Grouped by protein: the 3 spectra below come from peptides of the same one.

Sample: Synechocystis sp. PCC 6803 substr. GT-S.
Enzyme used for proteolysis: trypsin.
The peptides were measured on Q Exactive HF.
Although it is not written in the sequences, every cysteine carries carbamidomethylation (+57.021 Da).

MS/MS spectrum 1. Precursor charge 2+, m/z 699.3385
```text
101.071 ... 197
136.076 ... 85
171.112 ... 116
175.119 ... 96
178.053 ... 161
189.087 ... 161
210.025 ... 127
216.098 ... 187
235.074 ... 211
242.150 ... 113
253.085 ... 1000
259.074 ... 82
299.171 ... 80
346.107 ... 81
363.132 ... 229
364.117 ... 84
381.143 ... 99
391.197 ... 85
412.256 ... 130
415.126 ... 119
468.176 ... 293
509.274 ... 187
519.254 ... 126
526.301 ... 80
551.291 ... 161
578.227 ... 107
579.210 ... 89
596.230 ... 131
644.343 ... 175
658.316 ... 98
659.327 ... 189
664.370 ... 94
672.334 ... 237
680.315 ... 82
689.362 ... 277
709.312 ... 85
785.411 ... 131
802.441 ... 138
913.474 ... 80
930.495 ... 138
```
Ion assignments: 253.085 y2 +M[+15.9949]S | 381.143 y3 +Q | 468.176 y4 +S | 596.230 y5 +Q | 709.312 y6 +L | 171.112 b2 +IG | 412.256 b4 +LQ | 526.301 b5 +N | 689.362 b6 +Y | 802.441 b7 +L | 930.495 b8 +Q | 189.087 y2-CH4SO | 235.074 y2-H2O | 363.132 y3-H2O | 364.117 y3-NH3 | 578.227 y5-H2O | 579.210 y5-NH3 | 509.274 b5-NH3 | 672.334 b6-NH3 | 785.411 b7-NH3 | 913.474 b8-NH3 | 216.098 internal QS | 242.150 internal LQ | 299.171 internal GLQ | 391.197 internal NYL | 519.254 internal LQNY | 101.071 imm(Q) | 136.076 imm(Y)
First choice: IGLQNYLQSQM[+15.9949]S
Assignment confidence: 99%
Also possible: none found

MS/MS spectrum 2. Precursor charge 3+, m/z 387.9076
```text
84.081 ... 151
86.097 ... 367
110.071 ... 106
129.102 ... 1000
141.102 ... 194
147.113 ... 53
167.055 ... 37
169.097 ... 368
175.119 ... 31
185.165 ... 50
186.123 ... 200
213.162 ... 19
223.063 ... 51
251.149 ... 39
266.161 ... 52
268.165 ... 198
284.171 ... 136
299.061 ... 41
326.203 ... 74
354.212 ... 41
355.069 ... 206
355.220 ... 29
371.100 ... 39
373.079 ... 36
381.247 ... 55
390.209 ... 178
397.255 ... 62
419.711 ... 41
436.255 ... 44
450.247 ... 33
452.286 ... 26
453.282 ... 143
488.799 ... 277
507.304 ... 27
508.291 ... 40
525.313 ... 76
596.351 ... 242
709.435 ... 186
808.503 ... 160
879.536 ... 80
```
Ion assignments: 147.113 y1 +K | 284.171 y2 +H | 397.255 y3 +L | 525.313 y4 +Q | 596.351 y5 +A | 709.435 y6 +L | 355.220 y6²⁺ | 808.503 y7 +V | 879.536 y8 +A | 488.799 y9²⁺ +P | 326.203 y9³⁺ | 186.123 b2 +GK | 354.212 b4 +PA | 453.282 b5 +V | 129.102 y1-H2O | 266.161 y2-H2O | 507.304 y4-H2O | 508.291 y4-NH3 | 169.097 b2-NH3 | 436.255 b5-NH3 | 251.149 internal LH | 268.165 internal PAV | 381.247 internal PAVL | 450.247 internal AQLH | 452.286 internal PAVLA | 84.081 imm(K-NH3) | 86.097 imm(L/I) | 110.071 imm(H)
First choice: GKPAVLAQLHK
Assignment confidence: 99%
Also possible: none found

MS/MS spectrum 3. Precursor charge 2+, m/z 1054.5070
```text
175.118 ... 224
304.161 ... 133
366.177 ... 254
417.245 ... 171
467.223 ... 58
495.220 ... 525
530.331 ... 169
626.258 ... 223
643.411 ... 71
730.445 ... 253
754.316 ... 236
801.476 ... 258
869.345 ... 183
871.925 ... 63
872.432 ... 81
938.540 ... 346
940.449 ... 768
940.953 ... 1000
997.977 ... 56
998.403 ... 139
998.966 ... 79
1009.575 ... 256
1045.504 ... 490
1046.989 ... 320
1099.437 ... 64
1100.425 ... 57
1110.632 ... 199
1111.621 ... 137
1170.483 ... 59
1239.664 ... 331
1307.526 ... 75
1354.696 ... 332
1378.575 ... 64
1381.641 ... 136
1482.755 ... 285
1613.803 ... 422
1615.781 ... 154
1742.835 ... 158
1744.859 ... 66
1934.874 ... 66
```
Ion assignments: 175.118 y1 +R | 304.161 y2 +E | 417.245 y3 +I | 530.331 y4 +L | 643.411 y5 +L | 730.445 y6 +S | 801.476 y7 +A | 938.540 y8 +H | 1009.575 y9 +A | 1110.632 y10 +T | 1239.664 y11 +E | 1354.696 y12 +D | 1482.755 y13 +Q | 1613.803 y14 +M | 1742.835 y15 +E | 871.925 y15²⁺ | 940.449 y16²⁺ +H | 997.977 y17²⁺ +D | 366.177 b3 +IDH | 495.220 b4 +E | 626.258 b5 +M | 754.316 b6 +Q | 869.345 b7 +D | 998.403 b8 +E | 1099.437 b9 +T | 1170.483 b10 +A | 1307.526 b11 +H | 1378.575 b12 +A | 467.223 a4 | 1045.504 p-H2O²⁺ | 872.432 y15²⁺ 13C | 940.953 y16²⁺ 13C
First choice: IDHEMQDETAHASLLIER
Assignment confidence: 99%
Also possible: none found

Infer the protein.
Bacterial ferritin (bfrA, P24602).

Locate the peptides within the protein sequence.
GKPAVLAQLHK (3-13), IDHEMQDETAHASLLIER (44-61), IGLQNYLQSQMS (145-156).

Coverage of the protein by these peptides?
A total of 41 of 156 residues (26%).